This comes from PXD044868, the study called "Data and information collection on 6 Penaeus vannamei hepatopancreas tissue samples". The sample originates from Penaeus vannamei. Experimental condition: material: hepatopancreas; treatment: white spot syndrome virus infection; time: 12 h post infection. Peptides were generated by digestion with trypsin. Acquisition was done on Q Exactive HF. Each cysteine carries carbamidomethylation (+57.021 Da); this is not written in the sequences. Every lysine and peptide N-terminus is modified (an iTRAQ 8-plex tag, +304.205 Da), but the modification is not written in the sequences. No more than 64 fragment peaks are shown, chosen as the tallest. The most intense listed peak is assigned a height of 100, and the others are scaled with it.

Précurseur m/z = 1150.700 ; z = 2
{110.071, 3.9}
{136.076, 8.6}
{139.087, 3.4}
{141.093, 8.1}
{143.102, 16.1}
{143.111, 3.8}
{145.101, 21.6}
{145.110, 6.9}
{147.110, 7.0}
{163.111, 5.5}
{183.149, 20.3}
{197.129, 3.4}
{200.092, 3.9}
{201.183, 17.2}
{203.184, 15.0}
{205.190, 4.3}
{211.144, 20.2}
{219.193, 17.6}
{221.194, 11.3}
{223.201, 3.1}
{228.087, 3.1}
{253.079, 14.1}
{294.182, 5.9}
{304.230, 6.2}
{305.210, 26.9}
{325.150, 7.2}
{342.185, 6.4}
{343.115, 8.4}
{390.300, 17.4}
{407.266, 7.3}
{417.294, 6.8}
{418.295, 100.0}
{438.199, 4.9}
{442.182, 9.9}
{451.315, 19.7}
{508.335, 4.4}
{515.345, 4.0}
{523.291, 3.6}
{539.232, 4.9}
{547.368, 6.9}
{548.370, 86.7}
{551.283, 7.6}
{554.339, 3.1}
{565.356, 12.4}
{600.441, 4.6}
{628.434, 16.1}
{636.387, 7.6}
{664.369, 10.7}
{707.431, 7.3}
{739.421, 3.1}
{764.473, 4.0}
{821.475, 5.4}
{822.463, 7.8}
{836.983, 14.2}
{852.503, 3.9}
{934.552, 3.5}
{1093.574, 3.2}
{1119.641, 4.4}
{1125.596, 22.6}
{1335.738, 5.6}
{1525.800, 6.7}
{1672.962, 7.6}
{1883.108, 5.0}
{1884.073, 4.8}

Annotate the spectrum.
294.182,int PPV
390.300,a1
407.266,int LPPV
418.295,b1
451.315,y1
515.345,b2
548.370,y2
600.441,a3
628.434,b3
821.475,y5
836.983,y13^2
934.552,y6
1119.641,y8
1672.962,y13
1883.108,y15

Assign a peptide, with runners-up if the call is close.
IPLPPVLFGQLGTDPK, 0.99

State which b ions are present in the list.
b1, b2 and b3.

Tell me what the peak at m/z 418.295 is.
The ion at m/z 418.295 is b1, corresponding to the first residue (I), charge 1+.